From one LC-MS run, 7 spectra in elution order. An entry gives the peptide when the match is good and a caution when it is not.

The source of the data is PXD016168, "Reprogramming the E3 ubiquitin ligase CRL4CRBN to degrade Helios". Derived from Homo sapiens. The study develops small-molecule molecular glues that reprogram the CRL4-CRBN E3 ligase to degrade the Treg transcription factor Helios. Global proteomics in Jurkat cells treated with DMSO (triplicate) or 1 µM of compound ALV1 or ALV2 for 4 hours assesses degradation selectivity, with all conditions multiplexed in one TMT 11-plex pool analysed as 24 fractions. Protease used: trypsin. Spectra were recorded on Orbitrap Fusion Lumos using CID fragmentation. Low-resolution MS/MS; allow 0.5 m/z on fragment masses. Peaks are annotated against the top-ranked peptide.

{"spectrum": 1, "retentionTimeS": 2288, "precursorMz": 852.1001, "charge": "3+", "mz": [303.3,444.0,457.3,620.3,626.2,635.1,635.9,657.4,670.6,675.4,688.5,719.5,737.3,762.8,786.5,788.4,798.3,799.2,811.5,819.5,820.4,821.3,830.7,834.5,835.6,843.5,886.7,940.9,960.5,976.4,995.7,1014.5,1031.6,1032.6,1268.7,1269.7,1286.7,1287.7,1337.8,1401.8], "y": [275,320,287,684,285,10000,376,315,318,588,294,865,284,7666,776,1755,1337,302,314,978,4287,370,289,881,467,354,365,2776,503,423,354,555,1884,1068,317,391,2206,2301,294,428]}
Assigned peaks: y5 at 688.5; y7 at 886.7; y7²⁺ at 444.0; y14²⁺ at 762.8; y15²⁺ at 798.3; y18²⁺ at 940.9; y19²⁺ at 976.4; b7 at 675.4; b10 at 960.5; b11 at 1031.6; b14 at 1286.7; b7-H2O at 657.4; b11-NH3 at 1014.5; b14-NH3 at 1269.7; y11²⁺ or b14-H2O²⁺ at 635.1; b11 isotope at 1032.6
Matches:
  AQTSTDAPTSAPSAPPSTPTPSAGK[TMT6plex] | 90%
PTMs: a TMT 6/10/11-plex tag on K25

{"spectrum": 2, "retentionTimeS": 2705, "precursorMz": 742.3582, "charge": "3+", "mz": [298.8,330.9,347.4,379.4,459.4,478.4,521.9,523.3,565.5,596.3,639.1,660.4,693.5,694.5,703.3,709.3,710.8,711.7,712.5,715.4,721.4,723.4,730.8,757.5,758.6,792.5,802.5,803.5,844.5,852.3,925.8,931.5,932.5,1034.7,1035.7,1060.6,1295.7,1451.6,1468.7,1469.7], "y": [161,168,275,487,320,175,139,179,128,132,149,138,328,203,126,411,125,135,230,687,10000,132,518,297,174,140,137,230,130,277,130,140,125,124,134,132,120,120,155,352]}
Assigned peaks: y4 at 757.5; y4²⁺ at 379.4; b11 at 1468.7; b13²⁺ at 852.3; y4 isotope at 758.6
Matches:
  [TMT6plex]-ENYSSYSSFSSPHM[Oxidation]K[TMT6plex] | 90%
PTMs: a TMT 6/10/11-plex tag on the N-terminus, oxidation on M14 and a TMT 6/10/11-plex tag on K15

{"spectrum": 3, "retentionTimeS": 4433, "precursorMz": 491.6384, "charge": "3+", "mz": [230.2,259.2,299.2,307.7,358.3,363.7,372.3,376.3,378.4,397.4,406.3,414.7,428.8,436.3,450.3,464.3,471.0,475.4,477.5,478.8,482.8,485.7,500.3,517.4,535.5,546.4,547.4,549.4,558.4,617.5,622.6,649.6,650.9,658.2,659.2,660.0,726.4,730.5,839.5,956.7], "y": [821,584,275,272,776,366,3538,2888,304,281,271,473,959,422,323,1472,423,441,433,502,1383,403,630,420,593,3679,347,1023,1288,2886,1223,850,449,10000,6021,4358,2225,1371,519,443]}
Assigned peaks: y1 at 376.3; y3 at 546.4; y4 at 617.5; y5 at 730.5; y7 at 956.7; y7²⁺ at 478.8; b2 at 517.4; b2²⁺ at 259.2; b3²⁺ at 307.7; b4²⁺ at 372.3; b5²⁺ at 428.8; b6²⁺ at 464.3; b8²⁺ at 549.4; y1-H2O at 358.3; b2-NH3 at 500.3; b4-NH3 at 726.4; b5-NH3 at 839.5; y3 isotope at 547.4
Matches:
  [TMT6plex]-MRPEIAGLK[TMT6plex] | 99%
PTMs: a TMT 6/10/11-plex tag on the N-terminus and a TMT 6/10/11-plex tag on K9

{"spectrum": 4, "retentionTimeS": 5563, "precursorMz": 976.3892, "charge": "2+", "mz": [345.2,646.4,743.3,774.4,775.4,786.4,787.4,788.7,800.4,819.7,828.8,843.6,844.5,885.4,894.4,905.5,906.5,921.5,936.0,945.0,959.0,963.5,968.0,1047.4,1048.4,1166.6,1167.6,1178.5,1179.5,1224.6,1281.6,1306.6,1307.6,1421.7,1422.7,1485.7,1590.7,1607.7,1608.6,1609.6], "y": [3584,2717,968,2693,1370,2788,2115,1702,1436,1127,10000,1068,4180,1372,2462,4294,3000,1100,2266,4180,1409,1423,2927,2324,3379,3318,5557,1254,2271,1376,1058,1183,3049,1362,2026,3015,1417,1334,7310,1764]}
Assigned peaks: y13 at 1178.5; y15 at 1306.6; y18 at 1607.7; b1 at 345.2; b4 at 646.4; b6 at 774.4; b6 isotope at 775.4
Matches:
  [TMT6plex]-DPGM[Oxidation]GAM[Dioxidation]GGMGGGMGGGMF | 15%
  [TMT6plex]-DPGMGAM[Dioxidation]GGMGGGM[Oxidation]GGGMF | 15%
  [TMT6plex]-DPGM[Dioxidation]GAMGGMGGGM[Oxidation]GGGMF | 5%
  [TMT6plex]-DPGMGAM[Dioxidation]GGMGGGMGGGM[Oxidation]F | 5%
The peaks do not settle the modification site.

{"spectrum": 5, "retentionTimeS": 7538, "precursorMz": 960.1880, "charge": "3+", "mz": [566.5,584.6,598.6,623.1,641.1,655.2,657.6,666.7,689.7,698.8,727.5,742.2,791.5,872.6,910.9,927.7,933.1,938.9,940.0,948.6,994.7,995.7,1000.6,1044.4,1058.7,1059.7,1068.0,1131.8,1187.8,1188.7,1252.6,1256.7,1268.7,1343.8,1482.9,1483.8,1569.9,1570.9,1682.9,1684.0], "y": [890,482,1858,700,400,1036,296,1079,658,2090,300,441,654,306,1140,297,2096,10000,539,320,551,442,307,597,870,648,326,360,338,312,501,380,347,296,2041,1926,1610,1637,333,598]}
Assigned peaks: y7 at 872.6; y8 at 1000.6; y10 at 1256.7; y12 at 1482.9; y12²⁺ at 742.2; y13 at 1569.9; y14 at 1682.9; y15²⁺ at 910.9; y18²⁺ at 1044.4; b5 at 791.5; b8 at 1058.7; b9²⁺ at 598.6; b10²⁺ at 655.2; b11²⁺ at 698.8; b18²⁺ at 1131.8; y6-NH3 at 727.5; b11-H2O²⁺ at 689.7; b16-H2O²⁺ at 994.7; b8 isotope at 1059.7; y12 isotope at 1483.8; y13 isotope at 1570.9
Matches:
  [TMT6plex]-LISTM[Oxidation]PGIHLSPEQQQQQLQSLR with an M+1 precursor | 90%
PTMs: a TMT 6/10/11-plex tag on the N-terminus and oxidation on M5

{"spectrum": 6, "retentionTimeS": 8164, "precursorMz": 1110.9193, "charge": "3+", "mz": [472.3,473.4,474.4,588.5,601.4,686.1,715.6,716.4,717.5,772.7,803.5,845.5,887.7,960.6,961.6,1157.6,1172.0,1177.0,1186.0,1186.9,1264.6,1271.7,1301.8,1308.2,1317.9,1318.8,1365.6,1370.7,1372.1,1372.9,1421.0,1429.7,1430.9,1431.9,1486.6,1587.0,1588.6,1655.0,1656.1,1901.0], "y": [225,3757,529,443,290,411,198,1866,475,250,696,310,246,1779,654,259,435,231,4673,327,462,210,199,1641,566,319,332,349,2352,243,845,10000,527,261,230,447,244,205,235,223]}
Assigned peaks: y2 at 473.4; y3 at 588.5; y6 at 960.6; y7 at 1317.9; y9²⁺ at 772.7; y11²⁺ at 887.7; y18²⁺ at 1264.6; y19²⁺ at 1308.2; y22²⁺ at 1486.6; b2 at 472.3; b3 at 601.4; b4 at 716.4; b5 at 803.5; b8 at 1157.6; b9 at 1271.7; b10 at 1370.7; b17²⁺ at 1186.0; b20²⁺ at 1372.1; y5-H2O at 845.5; y10-H2O at 1655.0; y10-NH3 at 1656.1; y21-H2O²⁺ or b21-NH3²⁺ at 1421.0; y21²⁺ or b21²⁺ at 1429.7; y2 isotope at 474.4; b4 isotope at 717.5; y6 isotope at 961.6; y7 isotope at 1318.8
Matches:
  [TMT6plex]-ELEDSPQENVSVTEIIK[TMT6plex]PC[Carbamidomethyl]DDPK[TMT6plex] with an M+1 precursor | 75%
  [TMT6plex]-ELEDSPQEN[Deamidated]VSVTEIIK[TMT6plex]PC[Carbamidomethyl]DDPK[TMT6plex] | 20%
The extra dalton could be deamidation or an isotope peak.

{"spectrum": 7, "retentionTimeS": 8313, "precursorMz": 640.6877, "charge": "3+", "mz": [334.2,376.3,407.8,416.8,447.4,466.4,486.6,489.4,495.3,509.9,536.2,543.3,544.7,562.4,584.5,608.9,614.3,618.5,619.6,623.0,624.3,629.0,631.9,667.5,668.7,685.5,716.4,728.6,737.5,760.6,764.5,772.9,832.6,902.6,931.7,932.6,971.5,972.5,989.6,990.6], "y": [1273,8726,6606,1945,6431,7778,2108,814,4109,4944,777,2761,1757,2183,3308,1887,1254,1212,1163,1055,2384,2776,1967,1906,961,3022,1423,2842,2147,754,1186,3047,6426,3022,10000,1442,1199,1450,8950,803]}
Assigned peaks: y1 at 376.3; y2 at 447.4; y3 at 562.4; y6 at 902.6; y7 at 989.6; y7²⁺ at 495.3; y8²⁺ at 544.7; y9²⁺ at 618.5; b4 at 584.5; b5 at 685.5; b6 at 832.6; b7 at 931.7; b7²⁺ at 466.4; b8²⁺ at 509.9; b10²⁺ at 623.0; b12²⁺ at 737.5; b13²⁺ at 772.9; y7-H2O at 971.5; y7-NH3 at 972.5; y11-H2O²⁺ at 716.4; b5-H2O at 667.5; b12-H2O²⁺ at 728.6; b5-H2O isotope at 668.7; b7 isotope at 932.6; y7 isotope at 990.6
Matches:
  [TMT6plex]-GLAITFVSD[Dehydrated]ENDAK[TMT6plex] | 50%
  [TMT6plex]-GLAITFVSDE[Dehydrated]NDAK[TMT6plex] | 20%
  [TMT6plex]-GLAITFVSDEND[Dehydrated]AK[TMT6plex] | 15%
The peaks do not settle the modification site.